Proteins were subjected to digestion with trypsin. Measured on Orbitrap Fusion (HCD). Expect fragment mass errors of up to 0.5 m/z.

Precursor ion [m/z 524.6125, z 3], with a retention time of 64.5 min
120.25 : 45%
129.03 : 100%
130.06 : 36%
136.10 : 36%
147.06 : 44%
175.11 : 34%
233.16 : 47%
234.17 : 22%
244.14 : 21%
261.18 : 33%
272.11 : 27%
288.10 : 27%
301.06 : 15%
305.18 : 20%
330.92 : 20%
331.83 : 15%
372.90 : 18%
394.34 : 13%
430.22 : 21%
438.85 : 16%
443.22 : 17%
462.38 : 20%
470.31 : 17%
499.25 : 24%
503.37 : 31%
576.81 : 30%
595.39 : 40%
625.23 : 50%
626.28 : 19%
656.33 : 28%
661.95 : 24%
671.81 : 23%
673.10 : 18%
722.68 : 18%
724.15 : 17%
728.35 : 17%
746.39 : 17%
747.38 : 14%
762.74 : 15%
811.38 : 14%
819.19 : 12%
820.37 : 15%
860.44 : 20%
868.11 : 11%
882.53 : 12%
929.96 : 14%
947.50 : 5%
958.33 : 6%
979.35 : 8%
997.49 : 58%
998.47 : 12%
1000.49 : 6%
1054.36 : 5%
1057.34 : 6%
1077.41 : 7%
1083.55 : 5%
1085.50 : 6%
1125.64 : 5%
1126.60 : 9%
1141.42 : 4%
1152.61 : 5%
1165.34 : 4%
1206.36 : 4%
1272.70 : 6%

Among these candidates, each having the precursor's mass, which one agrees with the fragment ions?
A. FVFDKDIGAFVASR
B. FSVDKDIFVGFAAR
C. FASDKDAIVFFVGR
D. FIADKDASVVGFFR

Chosen: D (FIADKDASVVGFFR).

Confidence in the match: almost certain, 99%
Peak assignments: 997.49 y9, 625.23 y5, 233.16 a2, 120.25 imm(F), 175.11 y1, 261.18 b2, 656.33 y12^2+, 288.10 b5^2+, 499.25 y9^2+, 305.18 y2-NH3, 626.28 y5 13C, 811.38 y7, 998.47 y9 13C, 882.53 y8, 979.35 y9-H2O, 1085.50 b11-H2O, 1125.64 y10, 947.50 b9